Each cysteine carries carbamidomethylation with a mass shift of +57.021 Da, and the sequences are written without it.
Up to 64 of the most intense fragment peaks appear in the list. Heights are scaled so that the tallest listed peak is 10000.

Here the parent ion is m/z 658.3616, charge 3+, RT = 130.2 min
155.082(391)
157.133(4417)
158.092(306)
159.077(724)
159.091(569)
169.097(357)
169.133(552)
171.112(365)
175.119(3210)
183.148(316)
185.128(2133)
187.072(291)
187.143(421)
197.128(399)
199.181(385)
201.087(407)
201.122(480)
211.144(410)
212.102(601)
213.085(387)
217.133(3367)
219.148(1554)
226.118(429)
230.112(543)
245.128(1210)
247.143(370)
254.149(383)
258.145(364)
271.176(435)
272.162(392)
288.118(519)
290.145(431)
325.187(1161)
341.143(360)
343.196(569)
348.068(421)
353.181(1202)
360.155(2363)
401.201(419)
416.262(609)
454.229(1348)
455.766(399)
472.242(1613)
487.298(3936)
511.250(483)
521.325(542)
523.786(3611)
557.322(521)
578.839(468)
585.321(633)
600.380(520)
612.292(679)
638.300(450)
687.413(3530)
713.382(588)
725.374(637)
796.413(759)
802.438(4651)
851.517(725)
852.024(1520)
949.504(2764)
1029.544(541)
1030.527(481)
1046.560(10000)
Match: ALSAELGATLPFDSLAQLR
Probability correct: 99%
PTMs: none
Mass error: +0.0 ppm
Explained intensity: 79%
Source protein: NADH-quinone oxidoreductase (nuoG, Q5LPS5)
Residues: 584-602
Order taken from the database: A1-L2, G7-A8, T9-L10, Q17-L18
Peak labels: 157.133 -> a2 | 158.092 -> y1-NH3 | 159.077 -> int(SA) | 171.112 -> int(LG) | 175.119 -> y1 | 183.148 -> int(LP-CO) | 185.128 -> b2 | 201.087 -> int(AE) | 201.122 -> int(LS) | 211.144 -> int(LP) | 212.102 -> int(GAT-H2O) | 217.133 -> int(PF-CO) | 230.112 -> int(GAT) | 245.128 -> int(PF) | 254.149 -> b3-H2O | 271.176 -> y2-NH3 | 272.162 -> b3 | 288.118 -> int(SAE) | 325.187 -> b4-H2O | 343.196 -> b4 | 360.155 -> int(PFD) | 401.201 -> int(LSAE) | 416.262 -> y3 | 454.229 -> b5-H2O | 472.242 -> b5 | 487.298 -> y4 | 523.786 -> y9^2 | 585.321 -> b6 | 600.380 -> y5 | 687.413 -> y6 | 713.382 -> b8 | 796.413 -> b9-H2O | 802.438 -> y7 | 949.504 -> y8 | 1029.544 -> y9-NH3 | 1046.560 -> y9

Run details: The study's record names Alteromonas macleodii and Ruegeria pomeroyi DSS-3. Sample conditions: strain: DSS-3; material: cells; medium: acetate. Digest: trypsin. The data come from Orbitrap Fusion.